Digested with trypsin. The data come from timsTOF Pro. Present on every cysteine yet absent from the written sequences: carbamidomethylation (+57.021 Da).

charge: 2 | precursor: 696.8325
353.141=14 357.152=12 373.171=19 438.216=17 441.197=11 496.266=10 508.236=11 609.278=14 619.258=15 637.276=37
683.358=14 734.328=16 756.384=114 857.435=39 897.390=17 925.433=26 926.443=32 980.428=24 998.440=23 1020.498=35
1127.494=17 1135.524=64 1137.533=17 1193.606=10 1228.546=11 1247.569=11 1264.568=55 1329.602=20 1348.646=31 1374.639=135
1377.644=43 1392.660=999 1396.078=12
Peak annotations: y4+ at 496.266; y6+ at 756.384; y7+ at 857.435; y8+ at 1020.498; y9+ at 1135.524; y10+ at 1264.568; b3+ at 373.171; b5+ at 637.276; b6+ at 734.328; b7+ at 897.390; b8+ at 998.440; b5-H2O+ at 619.258; b8-H2O+ at 980.428; b9-H2O+ at 1127.494; b10-H2O+ at 1228.546; p+ at 1392.660
Call: KEDYTPYTFTK [99%]
Mods: none; Formula: C65H93N13O21; Calculated monoisotopic mass: 1391.6609 Da; Precursor error: -7.5 ppm; Bonds covered: 8 of 10; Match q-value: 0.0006; Observed mass: 1391.650 Da